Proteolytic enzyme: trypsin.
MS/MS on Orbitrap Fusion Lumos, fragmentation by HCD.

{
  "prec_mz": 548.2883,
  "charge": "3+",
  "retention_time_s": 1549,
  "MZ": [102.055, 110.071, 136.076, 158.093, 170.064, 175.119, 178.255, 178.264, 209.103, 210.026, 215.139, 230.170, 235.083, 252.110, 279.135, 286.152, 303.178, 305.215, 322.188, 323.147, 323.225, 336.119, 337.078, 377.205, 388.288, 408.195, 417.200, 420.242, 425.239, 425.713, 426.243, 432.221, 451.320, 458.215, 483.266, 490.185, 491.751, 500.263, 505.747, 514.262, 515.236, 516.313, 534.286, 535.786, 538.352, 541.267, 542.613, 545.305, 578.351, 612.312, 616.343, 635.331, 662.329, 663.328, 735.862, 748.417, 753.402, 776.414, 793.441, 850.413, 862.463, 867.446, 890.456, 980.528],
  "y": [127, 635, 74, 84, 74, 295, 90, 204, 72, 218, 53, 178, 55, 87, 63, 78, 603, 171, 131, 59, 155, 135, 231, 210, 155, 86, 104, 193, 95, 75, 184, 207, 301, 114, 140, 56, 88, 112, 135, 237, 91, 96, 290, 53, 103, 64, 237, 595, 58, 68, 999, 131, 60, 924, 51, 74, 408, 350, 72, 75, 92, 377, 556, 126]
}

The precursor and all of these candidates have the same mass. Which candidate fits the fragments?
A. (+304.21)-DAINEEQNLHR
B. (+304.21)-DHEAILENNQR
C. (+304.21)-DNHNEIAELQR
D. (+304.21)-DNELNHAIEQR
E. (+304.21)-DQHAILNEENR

Option D.

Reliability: high, 99%
Ion assignments: 102.055 [immonium E]; 110.071 [immonium H]; 158.093 [y1-17]; 175.119 [y1]; 209.103 [internal-HA]; 252.110 [internal-NH]; 286.152 [y2-17]; 303.178 [y2]; 305.215 [intact tag]; 322.188 [internal-HAI]; 323.147 [internal-NHA]; 377.205 [y6(2+)]; 420.242 [b1]; 425.713 [y7-17(2+)]; 432.221 [y3]; 505.747 [b6-17(2+)]; 514.262 [b6(2+)]; 534.286 [b2]; 541.267 [b7-17(2+)]; 542.613 [precursor-17(3+)]; 545.305 [y4]; 612.312 [y10(2+)]; 616.343 [y5]; 635.331 [a3]; 662.329 [b9-17(2+)]; 663.328 [b3]; 748.417 [a4]; 753.402 [y6]; 776.414 [b4]; 850.413 [y7-17]; 862.463 [a5]; 867.446 [y7]; 890.456 [b5]; 980.528 [y8]